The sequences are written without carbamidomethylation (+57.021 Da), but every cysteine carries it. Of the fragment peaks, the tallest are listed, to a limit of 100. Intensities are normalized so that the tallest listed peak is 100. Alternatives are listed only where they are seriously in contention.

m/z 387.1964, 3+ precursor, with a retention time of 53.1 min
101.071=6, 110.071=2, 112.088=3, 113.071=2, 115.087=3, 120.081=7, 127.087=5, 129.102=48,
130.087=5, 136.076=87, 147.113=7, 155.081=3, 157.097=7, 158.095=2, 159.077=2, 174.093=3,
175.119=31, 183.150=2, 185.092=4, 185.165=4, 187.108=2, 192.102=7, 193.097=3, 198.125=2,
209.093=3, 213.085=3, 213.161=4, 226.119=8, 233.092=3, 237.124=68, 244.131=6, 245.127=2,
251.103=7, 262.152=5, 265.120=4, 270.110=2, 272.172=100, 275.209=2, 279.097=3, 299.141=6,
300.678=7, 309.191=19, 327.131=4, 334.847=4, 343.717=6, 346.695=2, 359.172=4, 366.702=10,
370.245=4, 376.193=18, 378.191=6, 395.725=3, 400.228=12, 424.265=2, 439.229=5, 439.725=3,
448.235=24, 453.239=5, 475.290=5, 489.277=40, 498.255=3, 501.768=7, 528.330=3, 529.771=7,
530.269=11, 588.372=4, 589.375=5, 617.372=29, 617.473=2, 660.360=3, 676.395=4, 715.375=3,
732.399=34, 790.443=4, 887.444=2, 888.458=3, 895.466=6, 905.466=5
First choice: TYYDKLNSR [confident]
Calculated mass: 1158.5669 Da | Matched intensity: 55% | Bond coverage: 8 of 8 | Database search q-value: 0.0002 | Protein match: Acyl-coenzyme A oxidase (POX1, P13711) | Taxon: Saccharomyces cerevisiae | Order not fixed by the main ion series: none
Annotation: 112.088 = Imm-R-NH3; 136.076 = Imm-Y; 158.095 = y1-NH3; 175.119 = y1; 237.124 = a2; 244.131 = internal DK; 245.127 = y2-NH3; 251.103 = internal YD-CO; 262.152 = y2; 265.120 = b2; 279.097 = internal YD; 299.141 = internal YY-CO; 300.678 = y5-NH3^2+; 309.191 = y5^2+; 327.131 = internal YY; 359.172 = y3-NH3; 366.702 = y6^2+; 376.193 = y3; 439.229 = y7-H2O^2+; 439.725 = y7-NH3^2+; 448.235 = y7^2+; 489.277 = y4; 529.771 = y8^2+; 617.372 = y5; 715.375 = y6-NH3; 732.399 = y6; 895.466 = y7

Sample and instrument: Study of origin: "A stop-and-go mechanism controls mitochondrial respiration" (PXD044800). Biological source: Saccharomyces cerevisiae. Sample conditions: material: mitochondria. Digestion protease: trypsin. Recorded on Orbitrap Exploris 480.